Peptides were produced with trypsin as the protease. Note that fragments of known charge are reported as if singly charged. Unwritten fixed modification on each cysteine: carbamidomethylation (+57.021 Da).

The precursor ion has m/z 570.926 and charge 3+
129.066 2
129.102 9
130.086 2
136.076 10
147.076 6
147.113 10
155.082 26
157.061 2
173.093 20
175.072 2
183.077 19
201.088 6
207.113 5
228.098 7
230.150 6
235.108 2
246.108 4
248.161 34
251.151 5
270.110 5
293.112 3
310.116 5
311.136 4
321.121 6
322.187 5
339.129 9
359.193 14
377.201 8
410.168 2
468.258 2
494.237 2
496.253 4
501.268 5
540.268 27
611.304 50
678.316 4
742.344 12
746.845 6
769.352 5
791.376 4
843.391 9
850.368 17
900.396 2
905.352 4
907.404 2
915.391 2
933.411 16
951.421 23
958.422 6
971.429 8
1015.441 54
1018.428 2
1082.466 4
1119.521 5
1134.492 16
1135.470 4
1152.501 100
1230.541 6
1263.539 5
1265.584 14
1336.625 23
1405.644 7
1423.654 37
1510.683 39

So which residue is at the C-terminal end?
It is lysine (K).

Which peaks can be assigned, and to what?
147.113 -> y1 +K; 248.161 -> y2 +T; 377.201 -> y3 +E; 540.268 -> y4 +Y; 611.304 -> y5 +A; 742.344 -> y6 +M; 843.391 -> y7 +T; 958.422 -> y8 +D; 1015.441 -> y9 +G; 1152.501 -> y10 +H; 1265.584 -> y11 +L; 1336.625 -> y12 +A; 1423.654 -> y13 +S; 1510.683 -> y14 +S; 201.088 -> b2 +EA; 129.102 -> y1-H2O; 130.086 -> y1-NH3; 230.150 -> y2-H2O; 359.193 -> y3-H2O; 1134.492 -> y10-H2O; 1135.470 -> y10-NH3; 1405.644 -> y13-H2O; 746.845 -> y14-H2O 2+; 183.077 -> b2-H2O; 270.110 -> b3-H2O; 678.316 -> b7-H2O; 850.368 -> b9-H2O; 951.421 -> b10-H2O; 1082.466 -> b11-H2O; 173.093 -> a2; 147.076 -> internal SS-CO; 157.061 -> internal SS-H2O; 175.072 -> internal SS; 207.113 -> internal AY-CO; 228.098 -> internal ASS-H2O; 235.108 -> internal AY; 246.108 -> internal ASS; 251.151 -> internal LH; 293.112 -> internal YE; 310.116 -> internal HGD; 322.187 -> internal ALH; 136.076 -> imm Y

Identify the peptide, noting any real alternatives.
EASSALHGDTMAYETK
Estimated confidence: confident, 99%

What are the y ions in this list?
y1, y2, y3, y4, y5, y6, y7, y8, y9, y10, y11, y12, y13 and y14.

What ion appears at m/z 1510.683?
The signal at m/z 1510.683 is annotated y14: the last 14 residues (SSALHGDTMAYETK), charge 1+.

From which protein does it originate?
CCAAT/enhancer-binding protein zeta (LOC118276809, A0A9R0DFY7, Spodoptera frugiperda), residues 75 to 90 (shared; other genes: 2).

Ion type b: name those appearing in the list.
b2.